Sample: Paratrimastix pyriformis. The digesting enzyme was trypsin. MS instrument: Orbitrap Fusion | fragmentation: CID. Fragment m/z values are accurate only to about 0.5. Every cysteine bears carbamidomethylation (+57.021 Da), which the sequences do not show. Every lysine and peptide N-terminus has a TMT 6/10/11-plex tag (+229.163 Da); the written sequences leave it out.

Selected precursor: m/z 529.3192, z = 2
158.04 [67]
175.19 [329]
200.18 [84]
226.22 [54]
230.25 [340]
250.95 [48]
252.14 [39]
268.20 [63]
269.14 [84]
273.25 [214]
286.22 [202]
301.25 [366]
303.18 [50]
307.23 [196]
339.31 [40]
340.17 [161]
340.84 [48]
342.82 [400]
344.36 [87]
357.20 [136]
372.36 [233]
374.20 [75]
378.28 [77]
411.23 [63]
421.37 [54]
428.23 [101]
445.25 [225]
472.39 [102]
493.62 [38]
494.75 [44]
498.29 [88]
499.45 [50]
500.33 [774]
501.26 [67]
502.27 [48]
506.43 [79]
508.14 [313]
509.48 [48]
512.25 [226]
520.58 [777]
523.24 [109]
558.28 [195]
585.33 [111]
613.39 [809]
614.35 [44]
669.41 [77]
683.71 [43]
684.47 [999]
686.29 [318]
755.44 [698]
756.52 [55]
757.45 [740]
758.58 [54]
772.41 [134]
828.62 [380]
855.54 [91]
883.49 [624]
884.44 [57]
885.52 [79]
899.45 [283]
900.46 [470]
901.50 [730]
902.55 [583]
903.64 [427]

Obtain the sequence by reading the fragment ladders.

The uncharged mass of the precursor at m/z 529.3192 (2+) is 1056.624 Da.

For the y series, read from the C-terminus and start from water plus a proton (19.018):
y1 175.19: +156.17 = R
y2 303.18: +127.99 = Q
y3 374.20: +71.02 = A
y4 445.25: +71.05 = A
y5 558.28: +113.03 = L/I
y6 686.29: +128.01 = Q
y7 757.45: +71.16 = A
Last y ion to MH+: 300.18 = A with the terminal +229.16

With a proton (1.007) as the starting point, the b ladder from the N-terminus reads:
b1 301.25: +300.24 = A with the terminal +229.16
b2 372.36: +71.11 = A
b3 500.33: +127.97 = Q
b4 613.39: +113.06 = L/I
b5 684.47: +71.08 = A
b6 755.44: +70.97 = A
b7 883.49: +128.05 = Q
MH+ minus water minus the last b ion: 156.13 = R

For the matched peptide, AAQIAAQR, the calculated mass is 1056.624 Da. The steps do not tell L from I, so the letters chosen there are not shown by the ladders.

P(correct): 0.99
Explained peaks:
- y(1)-NH3, 158.04
- y(1), 175.19
- a(1), 273.25
- y(2)-NH3, 286.22
- b(1), 301.25
- y(2), 303.18
- a(2), 344.36
- y(3)-NH3, 357.20
- b(2), 372.36
- y(3), 374.20
- y(4)-NH3, 428.23
- y(4), 445.25
- a(3), 472.39
- b(3), 500.33
- b(3) iso1, 501.26
- prec-H2O++, 520.58
- y(5), 558.28
- b(4), 613.39
- b(4) iso1, 614.35
- y(6)-NH3, 669.41
- b(5), 684.47
- y(6), 686.29
- b(6), 755.44
- b(6) iso1, 756.52
- y(7), 757.45
- y(7) iso1, 758.58
- a(7), 855.54
- b(7), 883.49
- b(7) iso1, 884.44